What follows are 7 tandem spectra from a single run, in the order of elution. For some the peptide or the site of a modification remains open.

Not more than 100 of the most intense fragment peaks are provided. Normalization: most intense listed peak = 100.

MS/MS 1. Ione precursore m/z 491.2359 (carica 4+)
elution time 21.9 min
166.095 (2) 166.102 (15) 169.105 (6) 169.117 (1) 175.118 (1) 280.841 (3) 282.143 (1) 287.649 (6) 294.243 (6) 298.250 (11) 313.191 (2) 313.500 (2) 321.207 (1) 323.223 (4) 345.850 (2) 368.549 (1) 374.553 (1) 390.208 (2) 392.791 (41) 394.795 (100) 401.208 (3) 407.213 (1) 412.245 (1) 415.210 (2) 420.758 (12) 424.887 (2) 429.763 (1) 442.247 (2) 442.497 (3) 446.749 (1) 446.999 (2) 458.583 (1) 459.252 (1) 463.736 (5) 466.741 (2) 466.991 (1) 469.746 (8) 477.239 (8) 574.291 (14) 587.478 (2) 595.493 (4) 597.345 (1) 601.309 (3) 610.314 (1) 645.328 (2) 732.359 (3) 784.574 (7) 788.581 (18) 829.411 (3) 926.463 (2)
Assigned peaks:
175.118: y(1)
287.649: y(5)++
390.208: y(3)
415.210: y(8)++
463.736: y(9)++
466.741: prec-H3PO4++++
466.991: prec-H3PO4++++ isotope
469.746: b(5)-H3PO4++
477.239: y(4)
574.291: y(5)
610.314: b(8)-H3PO4++
645.328: y(6)
732.359: y(7)
829.411: y(8)
926.463: y(9)
What it could be:
1. (+304.21)-ARS(+79.97)RT(+79.97)PPSAPSQSR | fairly confident, 95%
PTMs: a TMTpro tag on the N-terminus, phosphorylation on S3 and phosphorylation on T5; Error: -3.1 ppm; Bonds covered: 8 of 13; Residues whose order the peaks leave open: A1-T5, Q12-S13

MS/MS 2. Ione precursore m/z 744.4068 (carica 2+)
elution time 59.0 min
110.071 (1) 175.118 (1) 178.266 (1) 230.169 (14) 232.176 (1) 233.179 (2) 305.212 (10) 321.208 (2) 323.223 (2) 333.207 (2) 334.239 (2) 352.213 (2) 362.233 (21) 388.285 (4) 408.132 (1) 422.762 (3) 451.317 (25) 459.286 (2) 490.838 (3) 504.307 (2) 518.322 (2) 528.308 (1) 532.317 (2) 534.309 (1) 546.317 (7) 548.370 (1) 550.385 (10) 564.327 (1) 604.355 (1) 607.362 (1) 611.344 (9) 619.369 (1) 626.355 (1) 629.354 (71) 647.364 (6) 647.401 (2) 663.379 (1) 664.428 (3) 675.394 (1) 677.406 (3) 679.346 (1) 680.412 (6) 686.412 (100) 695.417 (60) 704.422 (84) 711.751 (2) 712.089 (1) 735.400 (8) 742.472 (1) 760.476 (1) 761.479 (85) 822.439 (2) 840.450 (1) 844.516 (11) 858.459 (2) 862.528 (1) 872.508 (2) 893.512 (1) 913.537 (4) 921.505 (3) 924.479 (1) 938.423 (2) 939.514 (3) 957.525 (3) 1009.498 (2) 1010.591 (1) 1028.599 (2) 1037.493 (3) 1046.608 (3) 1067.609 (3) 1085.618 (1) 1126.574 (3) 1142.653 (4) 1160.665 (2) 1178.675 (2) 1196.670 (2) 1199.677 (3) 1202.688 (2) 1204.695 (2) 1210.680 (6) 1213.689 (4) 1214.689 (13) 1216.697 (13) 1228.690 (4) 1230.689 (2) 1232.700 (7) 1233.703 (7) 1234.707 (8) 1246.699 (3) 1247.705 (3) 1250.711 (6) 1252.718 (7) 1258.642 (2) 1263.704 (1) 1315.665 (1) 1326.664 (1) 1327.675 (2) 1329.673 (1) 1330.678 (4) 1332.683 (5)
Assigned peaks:
305.212: cleaved tag
334.239: a(1)
362.233: b(1)
422.762: y(5)-H3PO4++
451.317: y(1)
459.286: b(2)
518.322: a(3)
528.308: b(3)-H2O
546.317: b(3)
550.385: y(2)
629.354: b(4)-H3PO4
647.401: y(3)-NH3
664.428: y(3)
695.417: prec-H3PO4++
735.400: prec-H2O++
761.479: y(4)
840.450: b(6)-H3PO4
844.516: y(5)-H3PO4
924.479: y(5)-H2O
938.423: b(6)
939.514: b(7)-H3PO4
1009.498: a(7)
1028.599: y(7)-H3PO4
1037.493: b(7)
1126.574: y(7)
What it could be:
1. (+304.21)-GPST(+79.97)PNVK(+304.21) | confident, 99%
PTMs: a TMTpro tag on the N-terminus, phosphorylation on T4 and a TMTpro tag on K8; Error: -3.5 ppm; Bonds covered: 7 of 7; Residues whose order the peaks leave open: none

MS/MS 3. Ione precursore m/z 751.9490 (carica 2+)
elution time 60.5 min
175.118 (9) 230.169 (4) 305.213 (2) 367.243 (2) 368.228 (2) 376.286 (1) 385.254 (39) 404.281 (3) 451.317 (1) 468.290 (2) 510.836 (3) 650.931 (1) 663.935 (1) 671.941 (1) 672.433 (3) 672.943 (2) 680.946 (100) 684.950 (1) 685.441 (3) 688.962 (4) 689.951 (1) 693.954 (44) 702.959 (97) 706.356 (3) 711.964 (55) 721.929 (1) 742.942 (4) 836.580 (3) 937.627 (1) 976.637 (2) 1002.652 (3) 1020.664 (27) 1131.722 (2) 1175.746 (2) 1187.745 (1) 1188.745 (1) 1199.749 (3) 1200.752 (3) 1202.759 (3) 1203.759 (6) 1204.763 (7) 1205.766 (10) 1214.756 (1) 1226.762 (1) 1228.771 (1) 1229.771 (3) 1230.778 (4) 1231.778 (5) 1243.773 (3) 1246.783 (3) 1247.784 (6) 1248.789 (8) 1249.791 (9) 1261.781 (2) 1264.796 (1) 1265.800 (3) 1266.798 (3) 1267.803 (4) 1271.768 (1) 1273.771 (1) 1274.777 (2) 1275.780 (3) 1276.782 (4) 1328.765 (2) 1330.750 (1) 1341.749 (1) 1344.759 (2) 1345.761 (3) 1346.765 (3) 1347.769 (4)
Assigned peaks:
175.118: y(1)
305.213: cleaved tag
367.243: y(3)-H2O
368.228: y(3)-NH3
376.286: a(1)
385.254: y(3)
404.281: b(1)
468.290: y(4)-H3PO4
510.836: b(4)-H3PO4++
702.959: prec-H3PO4++
742.942: prec-H2O++
836.580: b(2)
937.627: b(3)
1020.664: b(4)-H3PO4
1328.765: b(6)
What it could be:
1. (+304.21)-VK(+304.21)TT(+79.97)PLR | fairly confident, 95%
PTMs: a TMTpro tag on the N-terminus, a TMTpro tag on K2 and phosphorylation on T4; Error: -2.9 ppm; Bonds covered: 5 of 6; Residues whose order the peaks leave open: P5-L6

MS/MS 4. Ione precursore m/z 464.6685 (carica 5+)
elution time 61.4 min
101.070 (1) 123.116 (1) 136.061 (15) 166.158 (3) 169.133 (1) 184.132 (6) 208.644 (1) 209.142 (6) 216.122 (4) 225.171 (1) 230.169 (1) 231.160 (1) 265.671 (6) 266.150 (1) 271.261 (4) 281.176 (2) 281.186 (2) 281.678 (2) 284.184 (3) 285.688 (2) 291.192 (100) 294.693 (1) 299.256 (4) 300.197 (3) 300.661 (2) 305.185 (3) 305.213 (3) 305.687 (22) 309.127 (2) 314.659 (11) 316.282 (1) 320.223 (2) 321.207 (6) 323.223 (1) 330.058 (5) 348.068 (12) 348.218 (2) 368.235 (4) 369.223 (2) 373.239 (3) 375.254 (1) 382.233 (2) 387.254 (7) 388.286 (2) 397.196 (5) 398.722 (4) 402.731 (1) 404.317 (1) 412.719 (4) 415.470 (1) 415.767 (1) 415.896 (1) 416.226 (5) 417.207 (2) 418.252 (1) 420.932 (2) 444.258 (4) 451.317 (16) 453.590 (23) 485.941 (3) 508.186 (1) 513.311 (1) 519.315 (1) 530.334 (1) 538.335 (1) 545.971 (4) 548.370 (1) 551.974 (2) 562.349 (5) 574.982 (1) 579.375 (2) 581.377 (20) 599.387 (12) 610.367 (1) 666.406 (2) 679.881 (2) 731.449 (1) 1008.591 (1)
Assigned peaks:
101.070: imm. Q
231.160: b(1)++
265.671: b(2)-H3PO4++
281.678: y(2)-NH3++
305.213: cleaved tag
314.659: b(2)++
412.719: b(4)++
415.896: b(8)+++
451.317: y(1)
453.590: b(9)+++
485.941: b(10)+++
530.334: b(2)-H3PO4
551.974: b(12)+++
562.349: y(2)-NH3
579.375: y(2)
666.406: y(3)
679.881: b(9)++
What it could be:
1. (+304.21)-RS(+79.97)PVPARPLPPTSQK(+304.21) | confident, 99%
PTMs: a TMTpro tag on the N-terminus, phosphorylation on S2 and a TMTpro tag on K15; Error: -2.6 ppm; Bonds covered: 9 of 14; Residues whose order the peaks leave open: P3-V4, P5-P8, P11-T12

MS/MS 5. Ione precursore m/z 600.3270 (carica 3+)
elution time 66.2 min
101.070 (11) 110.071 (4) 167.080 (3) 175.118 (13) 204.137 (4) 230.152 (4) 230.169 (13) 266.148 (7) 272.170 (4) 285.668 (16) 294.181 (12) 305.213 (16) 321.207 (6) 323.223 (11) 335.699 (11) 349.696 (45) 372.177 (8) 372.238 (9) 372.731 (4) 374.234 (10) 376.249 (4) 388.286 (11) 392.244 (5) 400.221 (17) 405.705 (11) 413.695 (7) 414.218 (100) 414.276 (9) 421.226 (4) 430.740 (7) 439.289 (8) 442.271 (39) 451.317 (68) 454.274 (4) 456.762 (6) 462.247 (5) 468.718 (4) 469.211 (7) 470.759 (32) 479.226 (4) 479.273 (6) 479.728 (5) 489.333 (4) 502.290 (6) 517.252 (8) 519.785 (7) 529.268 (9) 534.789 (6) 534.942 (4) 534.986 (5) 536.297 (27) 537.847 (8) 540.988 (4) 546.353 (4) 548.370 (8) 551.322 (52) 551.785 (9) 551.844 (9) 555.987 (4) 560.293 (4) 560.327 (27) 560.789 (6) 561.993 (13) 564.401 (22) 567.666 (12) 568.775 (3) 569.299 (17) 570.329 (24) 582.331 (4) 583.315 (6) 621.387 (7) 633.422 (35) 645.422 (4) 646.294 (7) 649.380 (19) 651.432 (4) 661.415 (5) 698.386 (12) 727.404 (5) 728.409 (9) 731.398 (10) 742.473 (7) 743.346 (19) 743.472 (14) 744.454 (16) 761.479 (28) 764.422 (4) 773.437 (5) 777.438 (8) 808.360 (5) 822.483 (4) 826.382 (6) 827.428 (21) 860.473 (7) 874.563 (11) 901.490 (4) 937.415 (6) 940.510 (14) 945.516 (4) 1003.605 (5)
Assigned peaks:
101.070: imm. Q
110.071: imm. H
285.668: b(2)++
305.213: cleaved tag
349.696: b(3)++
405.705: b(4)-NH3++
414.218: b(4)++
414.276: a(1)
421.226: y(4)-H2O++
442.271: b(1)
451.317: y(1)
462.247: b(5)-NH3++
470.759: b(5)++
534.789: b(6)++
564.401: y(2)
567.666: prec-H3PO4+++
569.299: b(7)-H3PO4++
570.329: b(2)
633.422: y(3)-H3PO4
698.386: b(3)
731.398: y(3)
761.479: y(4)-H3PO4
827.428: b(4)
874.563: y(5)-H3PO4
940.510: b(5)
1003.605: y(6)-H3PO4
What it could be:
1. (+304.21)-HQQELQS(+79.97)LK(+304.21) | confident, 99%
PTMs: a TMTpro tag on the N-terminus, phosphorylation on S7 and a TMTpro tag on K9; Error: -2.4 ppm; Bonds covered: 8 of 8; Residues whose order the peaks leave open: none

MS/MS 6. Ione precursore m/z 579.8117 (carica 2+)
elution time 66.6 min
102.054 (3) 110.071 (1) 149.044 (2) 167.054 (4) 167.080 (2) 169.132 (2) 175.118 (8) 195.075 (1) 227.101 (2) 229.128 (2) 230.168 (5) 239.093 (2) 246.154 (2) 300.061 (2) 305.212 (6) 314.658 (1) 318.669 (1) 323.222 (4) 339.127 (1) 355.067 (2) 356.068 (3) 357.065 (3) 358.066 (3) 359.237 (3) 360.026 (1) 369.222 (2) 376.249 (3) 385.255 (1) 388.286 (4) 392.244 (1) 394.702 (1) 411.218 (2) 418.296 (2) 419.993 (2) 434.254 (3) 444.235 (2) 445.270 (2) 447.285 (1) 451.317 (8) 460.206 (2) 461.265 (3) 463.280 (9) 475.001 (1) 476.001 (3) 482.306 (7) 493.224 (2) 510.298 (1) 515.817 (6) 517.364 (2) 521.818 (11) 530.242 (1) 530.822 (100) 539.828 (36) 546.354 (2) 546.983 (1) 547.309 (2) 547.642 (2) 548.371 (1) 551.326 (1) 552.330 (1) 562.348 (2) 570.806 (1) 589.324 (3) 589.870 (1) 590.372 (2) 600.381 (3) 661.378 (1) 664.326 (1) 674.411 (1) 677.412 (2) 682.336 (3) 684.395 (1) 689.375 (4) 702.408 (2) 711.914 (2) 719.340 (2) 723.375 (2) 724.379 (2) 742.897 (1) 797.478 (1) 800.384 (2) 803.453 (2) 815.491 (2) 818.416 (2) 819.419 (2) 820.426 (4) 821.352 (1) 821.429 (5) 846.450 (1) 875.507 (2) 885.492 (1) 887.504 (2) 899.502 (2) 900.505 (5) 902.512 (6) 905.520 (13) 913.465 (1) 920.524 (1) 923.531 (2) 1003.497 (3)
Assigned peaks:
175.118: y(1)
229.128: y(2)-NH3
246.154: y(2)
305.212: cleaved tag
359.237: y(3)
392.244: b(1)
461.265: b(2)-H3PO4
530.822: prec-H3PO4++
570.806: prec-H2O++
589.324: b(3)-H3PO4
600.381: y(5)
702.408: b(4)-H3PO4
800.384: b(4)
815.491: b(5)-H3PO4
913.465: b(5)
What it could be:
1. (+304.21)-SS(+79.97)QLLAR | tentative, 40%
2. (+304.21)-SS(+79.97)QILAR | tentative, 40%
Mass alone cannot separate the I and L versions.

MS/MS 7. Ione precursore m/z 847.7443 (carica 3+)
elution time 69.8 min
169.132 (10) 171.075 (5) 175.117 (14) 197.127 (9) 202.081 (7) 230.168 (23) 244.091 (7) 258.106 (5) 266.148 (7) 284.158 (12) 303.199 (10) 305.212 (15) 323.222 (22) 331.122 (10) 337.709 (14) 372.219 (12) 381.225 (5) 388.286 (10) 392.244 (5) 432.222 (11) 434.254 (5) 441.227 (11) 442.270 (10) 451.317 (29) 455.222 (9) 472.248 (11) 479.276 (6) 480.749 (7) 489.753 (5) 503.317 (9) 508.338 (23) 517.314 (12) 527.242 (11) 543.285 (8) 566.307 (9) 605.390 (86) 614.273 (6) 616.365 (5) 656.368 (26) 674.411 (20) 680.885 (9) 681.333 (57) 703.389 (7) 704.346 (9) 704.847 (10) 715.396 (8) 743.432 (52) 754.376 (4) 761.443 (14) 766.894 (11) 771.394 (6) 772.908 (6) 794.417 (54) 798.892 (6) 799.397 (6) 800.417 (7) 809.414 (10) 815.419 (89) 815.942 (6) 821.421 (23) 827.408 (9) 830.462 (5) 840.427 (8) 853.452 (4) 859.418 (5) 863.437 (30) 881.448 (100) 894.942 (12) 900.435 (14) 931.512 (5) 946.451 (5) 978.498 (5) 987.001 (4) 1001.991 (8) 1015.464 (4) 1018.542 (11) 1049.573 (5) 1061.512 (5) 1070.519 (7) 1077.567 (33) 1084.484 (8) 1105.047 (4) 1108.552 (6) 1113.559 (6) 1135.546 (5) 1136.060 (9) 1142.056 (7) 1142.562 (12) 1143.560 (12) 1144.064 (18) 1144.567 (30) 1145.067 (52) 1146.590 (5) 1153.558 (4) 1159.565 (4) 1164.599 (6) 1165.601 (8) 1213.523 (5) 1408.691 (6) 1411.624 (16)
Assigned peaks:
266.148: internal SPV-H2O
284.158: internal SPV
303.199: y(3)++
305.212: cleaved tag
331.122: internal SNE
337.709: y(4)-H3PO4++
381.225: y(5)-H3PO4++
392.244: b(1)
451.317: y(1)
479.276: b(2)
508.338: y(2)
527.242: internal PVSNE
566.307: b(3)
605.390: y(3)
614.273: internal PVSNES
674.411: y(4)-H3PO4
681.333: b(4)
754.376: y(4)-H2O
761.443: y(5)-H3PO4
794.417: b(5)
853.452: a(6)
859.418: y(5)
863.437: b(6)-H2O
881.448: b(6)
946.451: y(6)
978.498: b(7)
1049.573: a(8)
1077.567: b(8)
1146.590: b(9)-H2O
1164.599: b(9)
1165.601: y(9)-H3PO4
What it could be:
1. (+304.21)-SSSDISPVSNESTSSS(+79.97)PGK(+304.21) | confident, 99%
PTMs: a TMTpro tag on the N-terminus, phosphorylation on S16 and a TMTpro tag on K19; Error: -1.2 ppm; Bonds covered: 14 of 18; Residues whose order the peaks leave open: N10-T13, S15-S16

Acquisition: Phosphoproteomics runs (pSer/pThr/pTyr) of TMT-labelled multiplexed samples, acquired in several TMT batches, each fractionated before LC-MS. Sample details: fraction: 6. Proteolysis: trypsin. Which fragmentation method? HCD.